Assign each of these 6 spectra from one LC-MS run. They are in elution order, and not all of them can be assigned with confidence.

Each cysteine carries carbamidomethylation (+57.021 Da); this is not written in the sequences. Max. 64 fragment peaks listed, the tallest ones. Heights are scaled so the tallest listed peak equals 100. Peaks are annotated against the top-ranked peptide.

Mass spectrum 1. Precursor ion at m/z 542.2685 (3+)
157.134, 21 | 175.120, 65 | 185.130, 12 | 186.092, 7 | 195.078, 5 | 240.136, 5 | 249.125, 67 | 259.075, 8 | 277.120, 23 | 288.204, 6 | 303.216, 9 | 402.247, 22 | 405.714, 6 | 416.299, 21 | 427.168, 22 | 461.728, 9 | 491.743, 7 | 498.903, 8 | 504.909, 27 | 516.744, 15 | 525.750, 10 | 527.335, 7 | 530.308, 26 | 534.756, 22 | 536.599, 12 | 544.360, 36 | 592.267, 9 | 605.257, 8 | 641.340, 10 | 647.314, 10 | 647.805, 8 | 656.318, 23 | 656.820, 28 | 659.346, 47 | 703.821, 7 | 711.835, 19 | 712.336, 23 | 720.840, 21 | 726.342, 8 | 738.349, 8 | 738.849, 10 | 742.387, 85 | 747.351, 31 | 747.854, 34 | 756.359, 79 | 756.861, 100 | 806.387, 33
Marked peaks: y1 (175.12), y2 (303.22), y3 (416.30), y4 (544.36), y6^2+ (405.71), y8^2+ (534.76), y9^2+ (592.27), y10^2+ (656.32), y11^2+ (720.84), y12^2+ (756.36), b2 (185.13), b10^2+ (605.26), y4-17 (527.34), y7-17^2+ (461.73), y8-18^2+ (525.75), y10-18^2+ (647.31), y10-17^2+ (647.81), y11-18^2+ (711.84), y11-17^2+ (712.34), y12-18^2+ (747.35), y12-17^2+ (747.85), a2 (157.13), prec-17^3+ (536.60), y10^2+ 13C (656.82), y12^2+ 13C (756.86)
Match: IAEKDEEIDQLKR, carrying a potassium ion in place of a proton (+37.956 Da) at an undetermined site, very likely

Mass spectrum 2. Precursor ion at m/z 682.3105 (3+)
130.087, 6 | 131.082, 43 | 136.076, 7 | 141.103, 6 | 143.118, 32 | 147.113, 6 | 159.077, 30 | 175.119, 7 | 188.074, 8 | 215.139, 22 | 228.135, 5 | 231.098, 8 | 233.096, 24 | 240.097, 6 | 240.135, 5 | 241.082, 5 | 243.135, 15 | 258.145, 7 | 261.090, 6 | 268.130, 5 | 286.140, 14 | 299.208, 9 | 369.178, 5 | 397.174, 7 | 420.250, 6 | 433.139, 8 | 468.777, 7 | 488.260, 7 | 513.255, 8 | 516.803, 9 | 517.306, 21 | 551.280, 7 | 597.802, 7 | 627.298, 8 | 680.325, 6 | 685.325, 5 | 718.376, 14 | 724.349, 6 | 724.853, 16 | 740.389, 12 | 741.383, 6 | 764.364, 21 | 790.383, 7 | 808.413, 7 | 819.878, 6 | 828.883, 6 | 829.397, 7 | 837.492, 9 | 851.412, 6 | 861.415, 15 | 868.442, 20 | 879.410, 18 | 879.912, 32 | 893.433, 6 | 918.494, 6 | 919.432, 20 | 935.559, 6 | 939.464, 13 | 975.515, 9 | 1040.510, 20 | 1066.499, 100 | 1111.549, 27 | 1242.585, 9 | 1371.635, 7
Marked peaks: y1 (147.11), y4 (551.28), y5 (680.33), y6 (808.41), y7 (939.46), y8 (1040.51), y9 (1111.55), y10 (1242.59), y11 (1371.64), y12^2+ (764.36), y13^2+ (828.88), y14^2+ (879.41), b2 (159.08), y1-17 (130.09), y2-17 (258.15), y13-18^2+ (819.88), a2 (131.08), y14^2+ 13C (879.91)
Match: SAETEK[Formyl]EMATMKEEFQK, very likely
Mass error: -1.6 ppm

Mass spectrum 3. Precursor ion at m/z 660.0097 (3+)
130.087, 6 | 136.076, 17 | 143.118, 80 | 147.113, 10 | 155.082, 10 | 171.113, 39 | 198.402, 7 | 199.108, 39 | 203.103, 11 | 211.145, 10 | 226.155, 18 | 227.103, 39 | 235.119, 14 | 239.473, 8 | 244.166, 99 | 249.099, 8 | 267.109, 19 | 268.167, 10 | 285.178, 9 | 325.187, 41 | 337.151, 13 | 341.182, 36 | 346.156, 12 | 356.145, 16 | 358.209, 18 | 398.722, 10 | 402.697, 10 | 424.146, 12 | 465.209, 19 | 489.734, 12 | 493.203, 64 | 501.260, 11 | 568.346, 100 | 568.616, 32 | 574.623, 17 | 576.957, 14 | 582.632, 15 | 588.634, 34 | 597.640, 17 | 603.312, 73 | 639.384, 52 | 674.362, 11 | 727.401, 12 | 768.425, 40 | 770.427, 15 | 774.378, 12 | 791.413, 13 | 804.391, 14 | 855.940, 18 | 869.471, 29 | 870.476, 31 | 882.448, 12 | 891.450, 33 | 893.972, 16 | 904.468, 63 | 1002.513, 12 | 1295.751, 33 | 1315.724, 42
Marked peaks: y1 (147.11), y2 (244.17), y3 (358.21), y5 (568.35), y6 (639.38), y7 (768.43), y8 (869.47), y14^2+ (791.41), y15^2+ (855.94), y16^2+ (904.47), y16^3+ (603.31), b2 (171.11), b3 (268.17), y1-17 (130.09), y2-18 (226.16), y3-17 (341.18), b9-18^2+ (489.73), a2 (143.12), int PE-28 (199.11), int PL (211.15), int PE (227.10), int HP (235.12), int PLN (325.19), y8 13C (870.48)
Match: VAPEEHPVLLTEAPLNPK with an aluminium ion in place of three protons (+23.958 Da) (unlocalised), very likely

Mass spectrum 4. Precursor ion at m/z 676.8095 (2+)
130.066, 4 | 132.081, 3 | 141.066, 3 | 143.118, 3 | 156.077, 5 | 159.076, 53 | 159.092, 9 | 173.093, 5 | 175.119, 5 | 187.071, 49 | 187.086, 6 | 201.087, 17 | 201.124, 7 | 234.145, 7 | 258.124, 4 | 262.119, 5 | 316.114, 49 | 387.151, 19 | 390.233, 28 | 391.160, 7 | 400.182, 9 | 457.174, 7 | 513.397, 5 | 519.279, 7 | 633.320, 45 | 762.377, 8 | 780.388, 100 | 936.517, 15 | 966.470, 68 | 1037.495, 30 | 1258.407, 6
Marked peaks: y2 (234.15), y3 (390.23), y4 (519.28), y5 (633.32), y6 (780.39), y7 (966.47), b2 (187.07), b3 (316.11), b4 (387.15), y6-18 (762.38), a2 (159.08), int AE-28 (173.09), int AE (201.09), int AW (258.12), int FN (262.12), int FNE (391.16), int NEK[Formyl] (400.18), imm W (159.09)
Match: DAEAWFNEK[Formyl]SK, very likely
Mass error: +0.0 ppm | Protein: Keratin, type I cytoskeletal 10 (KRT10, P13645) | Species: Homo sapiens

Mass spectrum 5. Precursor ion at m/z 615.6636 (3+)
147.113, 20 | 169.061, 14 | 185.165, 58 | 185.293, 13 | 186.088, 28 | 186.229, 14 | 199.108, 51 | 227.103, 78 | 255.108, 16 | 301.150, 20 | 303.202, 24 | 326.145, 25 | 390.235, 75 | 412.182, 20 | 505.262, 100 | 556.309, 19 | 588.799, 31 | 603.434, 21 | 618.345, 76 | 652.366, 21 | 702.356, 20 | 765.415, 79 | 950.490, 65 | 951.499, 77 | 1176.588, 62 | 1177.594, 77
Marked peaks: y1 (147.11), y2 (303.20), y3 (390.24), y4 (505.26), y5 (618.35), y6 (765.42), y8 (950.49), y10 (1176.59), y10^2+ (588.80), b6 (556.31), b7-17 (652.37), a2 (185.17), int NA (186.09), int PE-28 (199.11), int PE (227.10), int PEGQ (412.18), y8 13C (951.50), y10 13C (1177.59)
Match: VLNASAIPEGQFIDSK[Formyl]K, very likely
Mass error: +0.5 ppm

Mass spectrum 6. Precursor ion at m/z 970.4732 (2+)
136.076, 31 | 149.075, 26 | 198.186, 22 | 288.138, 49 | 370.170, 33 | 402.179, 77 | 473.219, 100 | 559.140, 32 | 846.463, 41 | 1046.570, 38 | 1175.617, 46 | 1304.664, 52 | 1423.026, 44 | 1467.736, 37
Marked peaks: y7 (846.46), y9 (1046.57), y10 (1175.62), y11 (1304.66), y12 (1467.74), b2 (288.14), b3 (402.18), b4 (473.22), imm Y (136.08)
Match: MK[Formyl]NAYEESLDQLETLK, long shot

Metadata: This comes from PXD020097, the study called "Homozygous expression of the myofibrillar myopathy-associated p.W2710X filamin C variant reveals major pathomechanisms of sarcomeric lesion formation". Organism: Mus musculus. Sample details: material: soleus muscle fiber sarcoplasm, laser-microdissected; extract: tryptic digest. Proteins were subjected to digestion with trypsin. Instrument of acquisition: Q Exactive.